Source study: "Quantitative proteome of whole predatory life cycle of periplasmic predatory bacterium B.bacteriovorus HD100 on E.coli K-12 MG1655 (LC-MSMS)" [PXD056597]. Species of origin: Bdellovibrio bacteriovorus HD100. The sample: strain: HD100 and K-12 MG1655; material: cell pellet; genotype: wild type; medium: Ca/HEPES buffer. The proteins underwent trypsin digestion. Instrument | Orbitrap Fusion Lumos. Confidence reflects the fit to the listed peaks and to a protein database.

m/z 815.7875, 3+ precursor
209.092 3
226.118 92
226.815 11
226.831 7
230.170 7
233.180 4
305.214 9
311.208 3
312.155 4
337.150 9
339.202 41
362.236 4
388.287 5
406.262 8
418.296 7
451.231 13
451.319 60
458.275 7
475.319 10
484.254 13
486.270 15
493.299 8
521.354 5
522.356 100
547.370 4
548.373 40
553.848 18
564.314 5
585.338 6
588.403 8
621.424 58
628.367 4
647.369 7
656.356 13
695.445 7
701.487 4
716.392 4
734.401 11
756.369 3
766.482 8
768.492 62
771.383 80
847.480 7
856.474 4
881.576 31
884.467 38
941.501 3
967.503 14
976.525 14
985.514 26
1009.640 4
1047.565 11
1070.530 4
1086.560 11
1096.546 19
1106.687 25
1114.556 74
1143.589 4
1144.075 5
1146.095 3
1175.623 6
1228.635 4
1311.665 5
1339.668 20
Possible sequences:
* [+304.2071]-TSYDITEPQPQLFVAK[+304.2071] [0.99]
Share of listed intensity explained: 76%
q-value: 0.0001
Protein match: Biopterin-dependent aromatic amino acid hydroxylase family profile domain-containing protein (Bd3537, Q6MHK4)
Location: 257-272
Taxon: Bdellovibrio bacteriovorus
Peaks accounted for: 226.118 int. PQ, 305.214 intact tag, 339.202 int. PQL, 406.262 b1, 451.231 int. PQPQ, 451.319 y1, 486.270 int. PQLF, 522.356 y2, 553.848 y7++, 564.314 int. PQPQL, 585.338 int. PQLFV, 621.424 y3, 628.367 a3, 656.356 b3, 768.492 y4, 771.383 b4, 856.474 a5, 881.576 y5, 884.467 b5, 967.503 b6-H2O, 985.514 b6, 1009.640 y6, 1086.560 a7, 1096.546 b7-H2O, 1106.687 y7, 1114.556 b7, 1311.665 a9, 1339.668 b9